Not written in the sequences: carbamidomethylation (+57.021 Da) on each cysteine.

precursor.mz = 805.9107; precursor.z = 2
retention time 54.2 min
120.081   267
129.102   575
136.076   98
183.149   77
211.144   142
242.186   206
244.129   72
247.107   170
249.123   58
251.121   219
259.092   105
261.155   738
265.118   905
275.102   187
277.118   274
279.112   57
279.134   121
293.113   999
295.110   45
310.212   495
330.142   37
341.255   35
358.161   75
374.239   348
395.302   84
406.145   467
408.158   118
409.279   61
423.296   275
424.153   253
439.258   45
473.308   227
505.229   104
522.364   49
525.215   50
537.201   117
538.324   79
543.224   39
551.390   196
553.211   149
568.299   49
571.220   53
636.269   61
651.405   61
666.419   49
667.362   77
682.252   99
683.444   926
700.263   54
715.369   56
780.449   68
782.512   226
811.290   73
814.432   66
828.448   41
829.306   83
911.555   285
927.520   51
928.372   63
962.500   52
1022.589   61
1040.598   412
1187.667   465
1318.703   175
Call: EYMFEEVPIVIKN - 0.99
Modified residues: none; Molecular formula: C75H115N15O22S; Calculated monoisotopic mass: 1609.8062 Da; Bond coverage: 9 of 12; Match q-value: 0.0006; Measured neutral mass: 1609.807 Da; Specificity: one end was not made by the enzyme; Order taken from the database: E1-Y2, P8-I9, K12-N13
Peak annotations:
| m/z | ion |
|---|---|
| 293.113 | b2 |
| 683.444 | y6 |
| 265.118 | a2 |
| 261.155 | y2 |
| 310.212 | internal VPI |
| 406.145 | b3-H2O |
| 1187.667 | y10 |
| 1040.598 | y9 |
| 374.239 | y3 |
| 911.555 | y8 |
| 423.296 | internal PIVI |
| 277.118 | internal FE |
| 120.081 | imm(F) |
| 424.153 | b3 |
| 473.308 | y4 |
| 782.512 | y7 |
| 242.186 | internal IK |
| 551.390 | internal PIVIK |
| 275.102 | b2-H2O |
| 1318.703 | y11 |
| 553.211 | b4-H2O |
| 211.144 | internal PI |
| 408.158 | internal MFE |
| 537.201 | internal MFEE |
| 259.092 | internal EE |
| 505.229 | internal FEEV |
| 682.252 | b5-H2O |
| 136.076 | imm(Y) |
| 829.306 | b6 |
| 183.149 | internal PI-CO |
| 358.161 | internal EEV |
| 811.290 | b6-H2O |
| 244.129 | y2-NH3 |
| 928.372 | b7 |
| 409.279 | internal VPIV |
| 1022.589 | y9-H2O |
| 249.123 | internal FE-CO |
| 700.263 | b5 |
| 571.220 | b4 |
| 666.419 | y6-NH3 |
| 439.258 | internal EVPI |
| 295.110 | internal YM |
| 543.224 | a4 |
| 341.255 | internal VIK |

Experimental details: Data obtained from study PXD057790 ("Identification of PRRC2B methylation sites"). Sample from Homo sapiens. Conditions of this sample: strain: HEK 293T; extract: chymotrypsin digest. Protease used: chymotrypsin. Instrument and fragmentation method: Q Exactive, HCD.